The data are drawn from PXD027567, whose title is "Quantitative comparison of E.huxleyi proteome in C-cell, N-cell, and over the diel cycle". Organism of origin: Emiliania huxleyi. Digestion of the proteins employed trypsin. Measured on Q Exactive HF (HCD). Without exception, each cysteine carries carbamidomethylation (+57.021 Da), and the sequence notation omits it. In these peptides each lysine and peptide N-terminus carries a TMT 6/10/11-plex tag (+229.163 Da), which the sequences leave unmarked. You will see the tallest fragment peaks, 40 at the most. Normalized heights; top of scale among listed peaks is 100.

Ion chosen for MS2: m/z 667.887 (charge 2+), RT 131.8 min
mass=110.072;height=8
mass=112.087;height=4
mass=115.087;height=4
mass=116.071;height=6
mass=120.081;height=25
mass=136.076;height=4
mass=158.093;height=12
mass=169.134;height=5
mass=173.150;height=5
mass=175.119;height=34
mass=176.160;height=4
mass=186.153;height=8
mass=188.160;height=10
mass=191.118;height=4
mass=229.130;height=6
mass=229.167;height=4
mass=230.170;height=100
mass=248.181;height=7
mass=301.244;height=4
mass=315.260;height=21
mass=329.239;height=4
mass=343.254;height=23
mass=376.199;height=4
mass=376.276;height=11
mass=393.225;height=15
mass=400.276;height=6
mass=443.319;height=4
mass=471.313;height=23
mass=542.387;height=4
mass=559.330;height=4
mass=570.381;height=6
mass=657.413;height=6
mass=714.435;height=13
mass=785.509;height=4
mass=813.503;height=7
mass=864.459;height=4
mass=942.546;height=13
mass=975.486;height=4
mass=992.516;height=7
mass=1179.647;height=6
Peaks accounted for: y1 +R (175.119), y3 +FA (393.225), y8 (864.459), y9 +Q (992.516), b1 +L (343.254), b2 +Q (471.313), b3 +V (570.381), b4 +S (657.413), b5 +G (714.435), b6 +V (813.503), b7 +E (942.546), y1-NH3 (158.093), y2-NH3 (229.130), y3-NH3 (376.199), y9-NH3 (975.486), a1 (315.260), a2 (443.319), a3 (542.387), a6 (785.509), R-NH3 immonium (112.087), F immonium (120.081), cleaved tag (230.170)
Shortlist:
1. LQVSGVEFAR (confidence 0.99)
Modifications: only the fixed ones
Calculated monoisotopic mass: 1333.7557 Da
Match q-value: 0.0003
Protein: Choline dehydrogenase (EMIHUDRAFT_441720, R1FBM9)
Protein's organism: Emiliania huxleyi